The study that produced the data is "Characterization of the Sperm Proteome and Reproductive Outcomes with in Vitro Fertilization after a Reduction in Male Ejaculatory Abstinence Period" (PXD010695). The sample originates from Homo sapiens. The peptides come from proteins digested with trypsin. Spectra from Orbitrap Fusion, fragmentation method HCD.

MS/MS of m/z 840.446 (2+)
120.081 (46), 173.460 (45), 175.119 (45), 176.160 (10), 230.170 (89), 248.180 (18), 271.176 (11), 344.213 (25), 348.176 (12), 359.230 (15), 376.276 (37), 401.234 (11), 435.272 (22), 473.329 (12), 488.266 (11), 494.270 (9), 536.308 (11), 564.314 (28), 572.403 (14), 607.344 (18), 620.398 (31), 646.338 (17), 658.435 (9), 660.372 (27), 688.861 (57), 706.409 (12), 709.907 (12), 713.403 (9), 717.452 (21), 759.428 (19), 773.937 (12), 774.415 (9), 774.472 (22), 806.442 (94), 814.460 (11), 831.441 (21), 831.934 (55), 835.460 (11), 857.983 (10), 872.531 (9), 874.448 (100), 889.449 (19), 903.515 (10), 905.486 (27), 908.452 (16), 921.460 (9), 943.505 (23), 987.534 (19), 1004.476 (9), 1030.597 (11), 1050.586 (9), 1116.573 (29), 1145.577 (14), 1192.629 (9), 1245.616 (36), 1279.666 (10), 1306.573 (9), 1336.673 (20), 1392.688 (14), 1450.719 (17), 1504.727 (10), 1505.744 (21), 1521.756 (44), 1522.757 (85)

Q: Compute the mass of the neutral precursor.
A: 1678.877 Da, which is the difference m/z − 1.00728 multiplied by 2.

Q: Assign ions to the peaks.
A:
Imm-F: 120.08
y1: 175.12
whole tag: 230.17
y2-NH3: 271.18
b1: 344.21
b2: 401.23
y3: 435.27
b3: 488.27
y4: 564.31
b5: 646.34
b6: 759.43
y6: 806.44
precursor-H2O++: 831.44
precursor-NH3++: 831.93
b7: 874.45
y7: 921.46
b8: 987.53
b9: 1116.57
y10: 1192.63
b10: 1245.62
y11: 1279.67
y12: 1336.67
b11: 1392.69

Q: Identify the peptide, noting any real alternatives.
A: [TMT6plex]-NGSGTLDLEEFLR
Est. probability: 99%

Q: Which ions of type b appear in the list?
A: b1, b2, b3, b5, b6, b7, b8, b9, b10 and b11.

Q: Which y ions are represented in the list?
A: y1, y3, y4, y6, y7, y10, y11 and y12.